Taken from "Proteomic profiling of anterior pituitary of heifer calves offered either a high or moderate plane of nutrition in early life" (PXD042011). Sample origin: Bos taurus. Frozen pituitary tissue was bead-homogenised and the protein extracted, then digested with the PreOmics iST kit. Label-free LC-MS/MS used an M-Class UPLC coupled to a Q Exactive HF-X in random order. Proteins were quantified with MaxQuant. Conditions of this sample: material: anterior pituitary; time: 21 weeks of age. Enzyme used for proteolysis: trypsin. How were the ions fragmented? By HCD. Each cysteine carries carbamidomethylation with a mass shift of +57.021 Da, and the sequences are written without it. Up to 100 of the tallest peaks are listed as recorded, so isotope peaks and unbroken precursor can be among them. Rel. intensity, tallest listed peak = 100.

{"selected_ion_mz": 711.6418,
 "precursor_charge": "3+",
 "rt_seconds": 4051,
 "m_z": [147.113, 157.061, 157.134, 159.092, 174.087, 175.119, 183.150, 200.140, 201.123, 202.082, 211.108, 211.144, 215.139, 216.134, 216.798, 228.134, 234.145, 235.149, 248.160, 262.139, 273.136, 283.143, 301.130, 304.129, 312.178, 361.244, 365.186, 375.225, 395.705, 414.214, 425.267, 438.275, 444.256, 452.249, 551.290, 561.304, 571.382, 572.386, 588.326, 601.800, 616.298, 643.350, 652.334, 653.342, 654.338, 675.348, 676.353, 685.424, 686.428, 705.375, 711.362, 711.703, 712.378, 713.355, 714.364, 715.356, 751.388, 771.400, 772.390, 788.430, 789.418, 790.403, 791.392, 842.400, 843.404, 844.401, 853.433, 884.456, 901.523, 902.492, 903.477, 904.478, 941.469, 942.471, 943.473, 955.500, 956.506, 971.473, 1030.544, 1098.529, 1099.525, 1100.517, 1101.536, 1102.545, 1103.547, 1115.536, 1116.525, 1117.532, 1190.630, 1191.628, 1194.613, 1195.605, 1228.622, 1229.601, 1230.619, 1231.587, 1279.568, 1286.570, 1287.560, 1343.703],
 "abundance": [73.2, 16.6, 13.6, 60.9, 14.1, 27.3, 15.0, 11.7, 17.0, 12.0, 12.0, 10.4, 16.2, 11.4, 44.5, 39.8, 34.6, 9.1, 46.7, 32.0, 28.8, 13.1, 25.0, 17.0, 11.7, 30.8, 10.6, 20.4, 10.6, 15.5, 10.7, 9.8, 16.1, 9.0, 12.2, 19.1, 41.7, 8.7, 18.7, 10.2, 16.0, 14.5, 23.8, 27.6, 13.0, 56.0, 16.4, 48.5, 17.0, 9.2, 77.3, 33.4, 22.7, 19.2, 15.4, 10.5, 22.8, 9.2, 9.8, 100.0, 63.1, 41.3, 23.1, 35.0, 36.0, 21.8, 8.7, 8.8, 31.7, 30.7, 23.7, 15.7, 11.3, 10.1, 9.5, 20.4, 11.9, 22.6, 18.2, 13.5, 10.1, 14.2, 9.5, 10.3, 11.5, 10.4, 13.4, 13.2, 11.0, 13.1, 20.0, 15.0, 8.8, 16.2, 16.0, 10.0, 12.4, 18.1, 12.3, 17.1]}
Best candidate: NSWGTDWGEEGYYYLHR (90%)
Molecular formula: C98H125N25O30 | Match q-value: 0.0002 | Protein: Cathepsin F (CTSF, Q0VCU3) | Organism: Bos taurus | Order not shown by the fragments: N1-S2, W3-W7, G8-E9, G11-Y12
Fragment annotation:
| m/z | ion |
|---|---|
| 159.092 | imm. W |
| 174.087 | a2 |
| 175.119 | y1 |
| 202.082 | b2 |
| 312.178 | y2 |
| 425.267 | y3 |
| 588.326 | y4 |
| 751.388 | y5 |
| 971.473 | y7 |
| 1100.517 | y8 |
| 1286.570 | y10 |